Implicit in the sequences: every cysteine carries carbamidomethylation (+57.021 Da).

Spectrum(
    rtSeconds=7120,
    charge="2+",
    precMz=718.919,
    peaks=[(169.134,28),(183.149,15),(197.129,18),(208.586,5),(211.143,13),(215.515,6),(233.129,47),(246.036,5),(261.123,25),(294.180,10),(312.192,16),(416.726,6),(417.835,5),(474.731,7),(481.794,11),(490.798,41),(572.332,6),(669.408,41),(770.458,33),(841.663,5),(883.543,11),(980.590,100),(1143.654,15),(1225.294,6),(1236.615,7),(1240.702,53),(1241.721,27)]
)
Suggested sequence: PVPYPITPIVANR
ID confidence: confident
Mods: none
Formula: C68H109N17O17
Theoretical neutral mass: 1435.8187 Da
Intensity explained: 86%
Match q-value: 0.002
From protein: Vitellogenin (RvY_01318-1, A0A1D1UN12)
Species: Ramazzottius varieornatus
Neutral mass: 1435.823 Da
Assignments: 669.408 y6+; 770.458 y7+; 883.543 y8+; 980.590 y9+; 490.798 y9++; 1143.654 y10+; 572.332 y10++; 1240.702 y11+; 197.129 b2+; 294.180 b3+; 481.794 y9-H2O++; 169.134 a2+; 183.149 internal-PI-CO; 211.143 internal-PI; 233.129 internal-PY-CO; 261.123 internal-PY; 312.192 internal-PIT

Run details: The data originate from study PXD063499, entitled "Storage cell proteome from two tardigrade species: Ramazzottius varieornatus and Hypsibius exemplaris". The study covers Ramazzottius varieornatus and Hypsibius exemplaris. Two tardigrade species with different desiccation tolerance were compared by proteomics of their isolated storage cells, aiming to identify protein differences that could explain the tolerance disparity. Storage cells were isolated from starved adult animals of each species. The sample: material: storage cells; treatment: starved 48 h. The peptides come from proteins digested with trypsin. Instrument and fragmentation method: Orbitrap Exploris 480, HCD.